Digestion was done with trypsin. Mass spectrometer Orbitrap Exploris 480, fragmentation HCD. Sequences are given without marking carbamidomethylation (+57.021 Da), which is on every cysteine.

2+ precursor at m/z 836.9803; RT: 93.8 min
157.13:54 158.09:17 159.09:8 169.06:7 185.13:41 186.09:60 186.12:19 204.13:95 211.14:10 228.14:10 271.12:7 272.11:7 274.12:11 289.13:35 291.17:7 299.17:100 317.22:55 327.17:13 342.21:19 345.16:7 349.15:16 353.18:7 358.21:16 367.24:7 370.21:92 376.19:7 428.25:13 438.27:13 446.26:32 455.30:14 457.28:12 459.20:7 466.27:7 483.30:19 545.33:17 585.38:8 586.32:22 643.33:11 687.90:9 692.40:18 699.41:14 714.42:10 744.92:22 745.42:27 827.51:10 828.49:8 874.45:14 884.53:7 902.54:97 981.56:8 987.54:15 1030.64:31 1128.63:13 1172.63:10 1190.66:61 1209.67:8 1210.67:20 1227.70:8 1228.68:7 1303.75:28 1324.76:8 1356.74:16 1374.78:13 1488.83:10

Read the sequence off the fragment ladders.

Precursor m/z = 836.9803, charge = 2+, neutral mass = 1671.946 Da.

The y series goes from the C-terminus, and its starting value is water plus a proton (19.018):
y2 204.13: +185.11 = a gap that may be G + K (this step gives no order)
y3 317.22: +113.09 = L/I
y4 446.26: +129.04 = E
y5 545.33: +99.07 = V
y6 692.40: +147.07 = F
y8 902.54: +210.14 = a gap that may be L/I + P (this step gives no order)
y9 1030.64: +128.10 = K
y10 1190.66: +160.02 = C(+57.02)
y11 1303.75: +113.09 = L/I
y12 1374.78: +71.03 = A
y13 1488.83: +114.05 = N
MH+ minus the last y ion: 184.12 = a gap that may be A + L/I (this step gives no order)

b series | from N-terminus | start H+ (1.007):
b2 185.13: +184.12 = a gap that may be A + L/I (this step gives no order)
b3 299.17: +114.04 = N
b4 370.21: +71.04 = A
b5 483.30: +113.09 = L/I
b6 643.33: +160.03 = C(+57.02)
b? 981.56: +338.23 = a gap that this step does not resolve
b? 1128.63: +147.07 = F
b? 1227.70: +99.07 = V
b? 1356.74: +129.04 = E
MH+ less water exceeds the last b ion by 298.20, corresponding to a gap that this step does not resolve

Result: {184.12}NALCK{210.14}FVEL{185.11}, incomplete where a mass is shown. Read L as L or I.

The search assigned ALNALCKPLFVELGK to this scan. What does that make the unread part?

- AL: calculated 184.121, observed 184.12
- PL: calculated 210.137, observed 210.14
- GK: calculated 185.116, observed 185.11
Total: 1671.938 Da calculated, 1671.946 Da from the precursor.

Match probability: 0.99
Fragment assignments:
  157.13 a2
  158.09 int NA-CO
  185.13 b2
  186.09 int NA
  186.12 y2-H2O
  204.13 y2
  211.14 int PL
  228.14 int LN
  274.12 int LC
  289.13 int CK
  299.17 b3
  317.22 y3
  342.21 a4
  345.16 int ALC
  353.18 b4-NH3
  358.21 int PLF
  370.21 b4
  376.19 int FVE
  428.25 y4-H2O
  446.26 y4
  455.30 a5
  457.28 int PLFV
  459.20 int NALC
  466.27 b5-NH3
  483.30 b5
  545.33 y5
  586.32 int PLFVE
  643.33 b6
  687.90 y12++
  692.40 y6
  699.41 int PLFVEL
  744.92 y13++
  745.42 y13++ isotope
  884.53 y8-H2O
  902.54 y8
  981.56 b9
  1030.64 y9
  1128.63 b10
  1190.66 y10
  1210.67 b11-NH3
  1227.70 b11
  1303.75 y11
  1356.74 b12
  1374.78 y12
  1488.83 y13